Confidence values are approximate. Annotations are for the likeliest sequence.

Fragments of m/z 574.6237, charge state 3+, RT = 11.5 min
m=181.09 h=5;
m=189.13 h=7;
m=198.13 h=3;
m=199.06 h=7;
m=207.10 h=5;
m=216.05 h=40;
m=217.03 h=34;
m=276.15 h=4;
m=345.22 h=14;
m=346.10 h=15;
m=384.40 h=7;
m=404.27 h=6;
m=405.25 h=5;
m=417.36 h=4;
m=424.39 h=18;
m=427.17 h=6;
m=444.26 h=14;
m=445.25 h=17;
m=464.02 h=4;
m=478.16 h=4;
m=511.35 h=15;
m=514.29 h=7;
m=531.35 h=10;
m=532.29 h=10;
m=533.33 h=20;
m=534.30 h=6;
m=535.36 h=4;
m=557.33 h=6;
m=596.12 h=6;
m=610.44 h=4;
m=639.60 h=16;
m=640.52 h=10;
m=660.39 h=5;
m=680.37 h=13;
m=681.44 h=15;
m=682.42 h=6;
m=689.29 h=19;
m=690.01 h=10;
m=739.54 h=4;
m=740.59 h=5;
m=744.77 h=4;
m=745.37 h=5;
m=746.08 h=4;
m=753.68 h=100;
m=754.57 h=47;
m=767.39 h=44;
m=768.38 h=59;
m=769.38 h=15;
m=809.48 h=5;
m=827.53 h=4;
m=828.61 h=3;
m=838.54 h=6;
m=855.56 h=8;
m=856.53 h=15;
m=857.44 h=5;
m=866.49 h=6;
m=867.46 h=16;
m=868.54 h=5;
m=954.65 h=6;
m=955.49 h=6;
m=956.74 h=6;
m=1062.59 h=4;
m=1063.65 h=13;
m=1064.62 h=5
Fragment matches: {"a2": 189.13, "y2": 276.15, "b3": 346.10, "y3": 404.27, "b4": 445.25, "b5-H2O": 514.29, "y4": 533.33, "y4 isotope": 534.30, "y11++": 639.60, "b6": 660.39, "y5": 680.37, "y12++": 689.29, "y13++": 753.68, "y6": 767.39, "b8": 856.53, "b8 isotope": 857.44, "y7": 866.49, "b9": 955.49, "y9": 1062.59}
Hits:
1. SQ[Deamidated]EVSKPVVSFEQEK (tentative)
2. SQEVSKPVVSFEQ[Deamidated]EK (doubtful)
These differ only in where the modification sits.
Neutral mass: 1720.849 Da

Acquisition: The biological material was derived from Rattus norvegicus. The sample: strain: CHO; material: cells; genotype: stable expression of RNG140-GFP; treatment: anti-GFP immunoprecipitation; extract: immunoprecipitate, in-gel trypsin digest. The proteins had been digested by trypsin. The experiment used LTQ Orbitrap Elite as its mass spectrometer. Fragment m/z values are accurate only to about 0.5.